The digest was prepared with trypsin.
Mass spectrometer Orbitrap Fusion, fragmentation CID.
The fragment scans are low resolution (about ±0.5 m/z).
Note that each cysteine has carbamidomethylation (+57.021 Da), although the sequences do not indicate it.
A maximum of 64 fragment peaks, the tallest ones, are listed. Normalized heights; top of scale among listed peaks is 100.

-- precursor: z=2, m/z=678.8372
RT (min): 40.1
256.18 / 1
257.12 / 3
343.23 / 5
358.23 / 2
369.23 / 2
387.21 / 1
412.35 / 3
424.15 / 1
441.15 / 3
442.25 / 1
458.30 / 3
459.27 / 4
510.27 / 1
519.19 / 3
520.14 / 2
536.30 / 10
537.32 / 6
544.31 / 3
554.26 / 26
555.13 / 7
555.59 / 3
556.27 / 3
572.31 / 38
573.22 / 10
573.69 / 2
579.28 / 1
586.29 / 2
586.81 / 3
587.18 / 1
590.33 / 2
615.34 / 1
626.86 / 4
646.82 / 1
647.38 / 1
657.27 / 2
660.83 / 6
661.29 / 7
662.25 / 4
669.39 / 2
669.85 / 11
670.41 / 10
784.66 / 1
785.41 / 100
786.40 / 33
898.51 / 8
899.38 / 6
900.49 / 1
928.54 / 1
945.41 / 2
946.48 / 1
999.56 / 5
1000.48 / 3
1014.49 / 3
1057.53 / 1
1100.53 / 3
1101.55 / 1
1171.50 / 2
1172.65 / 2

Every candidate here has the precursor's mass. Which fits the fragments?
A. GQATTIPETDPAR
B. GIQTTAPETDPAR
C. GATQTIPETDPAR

A

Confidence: confident
Explained peaks: b3 257.12; y3 343.23; b4 358.23; y4 458.30; b5 459.27; a6 544.31; b6-H2O 554.26; b6-H2O isotope 555.13; b6 572.31; b6 isotope 573.22; y11++ 586.29; b7 669.39; prec-H2O++ 669.85; y7 785.41; y7 isotope 786.40; y8 898.51; y9 999.56; y9 isotope 1000.48; b10 1014.49; y10 1100.53; y10 isotope 1101.55; y11 1171.50